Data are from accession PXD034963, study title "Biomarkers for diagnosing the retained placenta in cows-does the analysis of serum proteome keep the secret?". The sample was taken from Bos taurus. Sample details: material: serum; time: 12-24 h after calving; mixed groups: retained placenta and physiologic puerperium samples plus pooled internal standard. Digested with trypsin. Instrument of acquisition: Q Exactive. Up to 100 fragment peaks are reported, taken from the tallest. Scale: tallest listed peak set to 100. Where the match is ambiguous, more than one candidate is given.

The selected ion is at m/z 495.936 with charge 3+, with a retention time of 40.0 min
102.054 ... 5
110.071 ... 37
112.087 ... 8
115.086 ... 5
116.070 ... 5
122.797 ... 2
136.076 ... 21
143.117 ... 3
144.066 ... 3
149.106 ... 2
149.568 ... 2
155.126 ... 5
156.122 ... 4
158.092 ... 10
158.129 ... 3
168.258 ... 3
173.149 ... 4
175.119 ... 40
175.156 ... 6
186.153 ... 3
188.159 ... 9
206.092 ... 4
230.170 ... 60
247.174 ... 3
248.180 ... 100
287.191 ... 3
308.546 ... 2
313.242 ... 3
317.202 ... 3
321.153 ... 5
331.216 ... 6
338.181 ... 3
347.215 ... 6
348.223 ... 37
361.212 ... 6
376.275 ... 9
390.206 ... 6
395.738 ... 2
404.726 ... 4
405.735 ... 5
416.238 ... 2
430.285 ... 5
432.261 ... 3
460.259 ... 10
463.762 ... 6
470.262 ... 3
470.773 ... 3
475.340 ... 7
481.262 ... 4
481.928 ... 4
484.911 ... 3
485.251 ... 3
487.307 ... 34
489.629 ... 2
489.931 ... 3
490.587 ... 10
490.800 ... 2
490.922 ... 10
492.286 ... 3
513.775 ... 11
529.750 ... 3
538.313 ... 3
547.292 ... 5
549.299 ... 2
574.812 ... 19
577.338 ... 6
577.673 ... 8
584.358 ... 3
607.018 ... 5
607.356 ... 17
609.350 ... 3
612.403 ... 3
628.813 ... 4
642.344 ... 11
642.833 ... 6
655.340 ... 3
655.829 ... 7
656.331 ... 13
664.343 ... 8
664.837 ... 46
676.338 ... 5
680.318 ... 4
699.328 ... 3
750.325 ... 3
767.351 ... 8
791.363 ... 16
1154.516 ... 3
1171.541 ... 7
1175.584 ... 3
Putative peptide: [TMT6plex]-TESEDK[TMT6plex]YR
ID confidence: 99%
PTMs: a TMT 6/10/11-plex tag on the N-terminus and a TMT 6/10/11-plex tag on K6
Elemental formula: C58[13C]8H106N14[15N]2O22
Monoisotopic mass: 1484.7877 Da
Intensity explained: 34%
Bond coverage: 7 of 7
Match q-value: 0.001
Cleavage: one end was not made by the enzyme
Residues whose order the peaks leave open: none
Labelled peaks: 175.119 [y1], 338.181 [y2], 348.223 [y3^2], 405.735 [y4^2], 470.262 [y5^2], 513.775 [y6^2], 331.216 [b1], 460.259 [b2], 547.292 [b3], 676.338 [b4], 791.363 [b5], 574.812 [b6^2], 158.092 [y1-NH3], 321.153 [y2-NH3], 432.261 [a2], 489.931 [precursor-H2O^3], 102.054 [E immonium], 112.087 [R-NH3 immonium], 136.076 [Y immonium], 230.170 [whole tag]